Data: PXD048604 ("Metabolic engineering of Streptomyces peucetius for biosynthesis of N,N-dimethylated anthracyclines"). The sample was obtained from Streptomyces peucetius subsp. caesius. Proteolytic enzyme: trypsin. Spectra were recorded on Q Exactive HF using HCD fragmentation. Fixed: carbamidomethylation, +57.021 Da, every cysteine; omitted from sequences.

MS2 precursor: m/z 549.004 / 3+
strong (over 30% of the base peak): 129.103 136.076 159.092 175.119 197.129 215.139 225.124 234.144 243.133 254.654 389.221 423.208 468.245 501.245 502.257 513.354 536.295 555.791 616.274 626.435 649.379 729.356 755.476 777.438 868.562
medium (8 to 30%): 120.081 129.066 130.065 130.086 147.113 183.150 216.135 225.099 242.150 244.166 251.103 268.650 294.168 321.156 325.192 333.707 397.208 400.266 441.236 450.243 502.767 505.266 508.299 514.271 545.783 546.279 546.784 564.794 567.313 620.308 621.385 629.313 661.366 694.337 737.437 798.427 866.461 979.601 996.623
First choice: RHEILQLELLRPK
Conf.: very high, 99%
Other contenders: nothing close
Modified residues: none
Theoretical neutral mass: 1643.9835 Da
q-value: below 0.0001
Precursor neutral mass: 1643.990 Da
Order not fixed by the main ion series: R1-H2
Explained peaks: 147.113 [y1+], 244.166 [y2+], 400.266 [y3+], 513.354 [y4+], 626.435 [y5+], 755.476 [y6+], 868.562 [y7+], 996.623 [y8+], 294.168 [b2+], 423.208 [b3+], 536.295 [b4+], 268.650 [b4++], 649.379 [b5+], 325.192 [b5++], 777.438 [b6+], 389.221 [b6++], 129.103 [y1-H2O+], 130.086 [y1-NH3+], 979.601 [y8-NH3+], 508.299 [a4+], 621.385 [a5+]